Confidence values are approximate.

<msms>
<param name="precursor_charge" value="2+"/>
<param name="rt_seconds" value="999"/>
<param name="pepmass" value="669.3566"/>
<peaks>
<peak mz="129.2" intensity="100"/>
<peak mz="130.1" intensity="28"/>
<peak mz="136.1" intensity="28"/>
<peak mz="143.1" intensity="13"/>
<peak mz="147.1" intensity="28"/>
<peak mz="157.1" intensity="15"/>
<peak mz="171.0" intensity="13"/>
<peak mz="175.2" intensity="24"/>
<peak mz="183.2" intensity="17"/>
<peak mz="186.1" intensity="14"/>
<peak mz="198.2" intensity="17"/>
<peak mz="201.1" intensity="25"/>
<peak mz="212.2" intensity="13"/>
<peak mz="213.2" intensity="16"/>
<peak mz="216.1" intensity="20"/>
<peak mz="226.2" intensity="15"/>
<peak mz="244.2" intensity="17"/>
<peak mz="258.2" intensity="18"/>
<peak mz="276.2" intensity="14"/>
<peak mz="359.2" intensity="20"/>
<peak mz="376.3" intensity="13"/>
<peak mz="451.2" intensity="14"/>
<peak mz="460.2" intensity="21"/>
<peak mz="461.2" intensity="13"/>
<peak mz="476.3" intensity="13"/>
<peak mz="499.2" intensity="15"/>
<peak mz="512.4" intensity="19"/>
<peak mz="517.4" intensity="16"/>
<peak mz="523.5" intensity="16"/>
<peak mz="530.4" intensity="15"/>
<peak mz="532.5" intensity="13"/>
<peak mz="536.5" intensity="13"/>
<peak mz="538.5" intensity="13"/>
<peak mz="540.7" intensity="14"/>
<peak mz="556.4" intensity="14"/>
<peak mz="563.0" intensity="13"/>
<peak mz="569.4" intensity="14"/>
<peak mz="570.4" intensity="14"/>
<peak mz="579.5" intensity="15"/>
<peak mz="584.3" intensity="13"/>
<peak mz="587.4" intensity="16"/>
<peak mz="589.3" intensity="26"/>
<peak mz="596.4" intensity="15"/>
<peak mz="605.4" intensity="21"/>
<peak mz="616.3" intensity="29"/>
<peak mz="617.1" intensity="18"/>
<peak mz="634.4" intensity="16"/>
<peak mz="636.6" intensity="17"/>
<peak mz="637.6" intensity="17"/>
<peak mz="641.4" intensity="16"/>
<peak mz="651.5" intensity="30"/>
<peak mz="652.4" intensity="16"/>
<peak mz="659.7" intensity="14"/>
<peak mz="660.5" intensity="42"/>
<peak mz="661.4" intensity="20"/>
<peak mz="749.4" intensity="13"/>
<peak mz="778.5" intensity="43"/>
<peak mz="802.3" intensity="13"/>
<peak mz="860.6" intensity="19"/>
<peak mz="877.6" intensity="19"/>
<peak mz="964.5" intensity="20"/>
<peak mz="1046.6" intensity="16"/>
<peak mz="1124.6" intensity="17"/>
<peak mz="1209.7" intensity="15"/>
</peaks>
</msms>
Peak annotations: 129.2 y1-H2O, 136.1 immonium Y, 147.1 y1, 258.2 y2-NH3, 460.2 b3-H2O, 476.3 y4, 532.5 b4-NH3 or b9++, 589.3 y5, 605.4 y10++, 660.5 p-H2O++, 749.4 b6, 860.6 y8, 1046.6 y9, 1209.7 y10
Best hit: KYE[Carbamidomethyl]ASLINSQK
Reliability: more likely than not

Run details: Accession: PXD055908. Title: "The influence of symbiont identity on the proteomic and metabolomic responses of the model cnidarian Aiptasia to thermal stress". The biological source of the sample is Exaiptasia diaphana. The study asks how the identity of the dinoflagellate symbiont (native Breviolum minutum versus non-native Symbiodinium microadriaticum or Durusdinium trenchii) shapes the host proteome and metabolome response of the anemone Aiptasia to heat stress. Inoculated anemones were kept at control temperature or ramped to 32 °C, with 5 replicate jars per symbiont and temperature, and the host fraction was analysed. Host fraction separated from symbionts by centrifugation, freeze-dried; proteins from metabolite-extraction pellet by filter-aided prep (SDC, reduction, alkylation, trypsin), C18 desalting; nanoLC C18 gradient, Orbitrap Fusion Lumos DDA top-20 HCD, ion-trap MS2. Recorded for this sample: material: host tissue fraction (symbionts removed). Proteins were subjected to digestion with trypsin. The fragmentation method was HCD, and the measurements were made on Orbitrap Fusion Lumos. Fragment tolerance: 0.5 m/z.